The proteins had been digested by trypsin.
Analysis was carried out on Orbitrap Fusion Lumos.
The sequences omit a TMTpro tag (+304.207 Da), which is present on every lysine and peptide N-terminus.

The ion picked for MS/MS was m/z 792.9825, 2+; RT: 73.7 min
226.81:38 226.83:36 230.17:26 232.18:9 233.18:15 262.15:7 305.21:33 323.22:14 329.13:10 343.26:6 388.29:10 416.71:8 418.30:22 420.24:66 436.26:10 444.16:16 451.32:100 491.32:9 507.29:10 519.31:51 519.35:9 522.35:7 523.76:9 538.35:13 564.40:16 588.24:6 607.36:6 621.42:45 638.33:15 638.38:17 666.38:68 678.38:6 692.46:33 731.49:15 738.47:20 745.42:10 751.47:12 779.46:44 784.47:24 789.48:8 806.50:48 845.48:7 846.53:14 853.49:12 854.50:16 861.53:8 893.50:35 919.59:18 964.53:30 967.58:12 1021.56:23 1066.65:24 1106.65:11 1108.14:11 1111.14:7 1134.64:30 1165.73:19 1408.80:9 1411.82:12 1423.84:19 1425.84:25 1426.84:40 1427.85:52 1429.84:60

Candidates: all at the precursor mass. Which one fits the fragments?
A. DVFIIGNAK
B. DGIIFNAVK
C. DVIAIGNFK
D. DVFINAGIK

D - DVFINAGIK.

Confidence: confident
Assignments:
- 451.32: y1
- 666.38: b3
- 420.24: b1
- 519.31: b2
- 806.50: y5
- 621.42: y3
- 779.46: b4
- 893.50: b5
- 692.46: y4
- 305.21: whole tag
- 964.53: b6
- 1134.64: b8
- 784.47: parent-NH3²⁺
- 1066.65: y7
- 1021.56: b7
- 1165.73: y8
- 919.59: y6
- 638.38: a3
- 564.40: y2
- 751.47: a4
- 1106.65: a8
- 491.32: a2
- 789.48: y5-NH3
Likely co-fragmented peptide: LTVLDSLSK, charge 2, m/z 792.50; its peaks: b2 519.35, y2 538.35, b4 731.49, y4 738.47, b5 846.53, y5 853.49